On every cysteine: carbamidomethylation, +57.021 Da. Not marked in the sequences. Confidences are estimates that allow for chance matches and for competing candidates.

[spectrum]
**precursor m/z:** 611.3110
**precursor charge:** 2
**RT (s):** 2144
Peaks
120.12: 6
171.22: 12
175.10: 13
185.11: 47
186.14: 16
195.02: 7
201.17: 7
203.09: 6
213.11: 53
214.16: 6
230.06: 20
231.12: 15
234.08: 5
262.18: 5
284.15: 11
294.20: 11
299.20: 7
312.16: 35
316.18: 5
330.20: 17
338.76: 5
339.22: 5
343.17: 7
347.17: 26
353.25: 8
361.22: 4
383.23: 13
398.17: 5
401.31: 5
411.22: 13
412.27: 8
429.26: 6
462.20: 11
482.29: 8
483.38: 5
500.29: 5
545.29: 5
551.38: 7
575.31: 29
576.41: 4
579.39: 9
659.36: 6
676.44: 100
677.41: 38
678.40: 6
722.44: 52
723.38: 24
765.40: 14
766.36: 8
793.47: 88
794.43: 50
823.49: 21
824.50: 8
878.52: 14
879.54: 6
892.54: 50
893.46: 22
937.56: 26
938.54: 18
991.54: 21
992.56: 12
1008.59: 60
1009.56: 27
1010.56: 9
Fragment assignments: y1 at 175.10, y3 at 347.17, y4 at 462.20, y5 at 575.31, y6 at 722.44, y7 at 793.47, y8 at 892.54, y9 at 991.54, b2 at 231.12, b3 at 330.20, b4 at 429.26, b5 at 500.29, b2-H2O at 213.11, b3-H2O at 312.16, b4-H2O at 411.22, b5-H2O at 482.29, a2 at 203.09, a4 at 401.31, immonium F at 120.12, y5+i at 576.41, y6+i at 723.38, y7+i at 794.43, y8+i at 893.46, y9+i at 992.56
Top hit: ETVVAFLDGDR (prob. 99%)
Modifications: none
Molecular formula: C53H84N14O19
Share of listed intensity explained: 49%
Bond coverage: 8 of 10
Source protein: DNA primase DnaG (dnaG, A9A2F9)
Protein positions: 212-222

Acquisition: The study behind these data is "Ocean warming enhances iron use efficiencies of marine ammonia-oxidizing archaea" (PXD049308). Organism of origin: Nitrosopumilus maritimus SCM1. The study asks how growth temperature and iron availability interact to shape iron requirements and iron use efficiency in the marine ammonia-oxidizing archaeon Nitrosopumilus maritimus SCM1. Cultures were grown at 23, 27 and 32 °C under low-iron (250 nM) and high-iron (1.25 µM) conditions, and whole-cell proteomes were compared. Sample details: strain: SCM1; material: whole cells; medium: trace metal clean medium with 1 mM ammonia. Protein digestion was performed with trypsin. Mass spectrometer used: Orbitrap Fusion. Fragment m/z values are accurate only to about 0.5.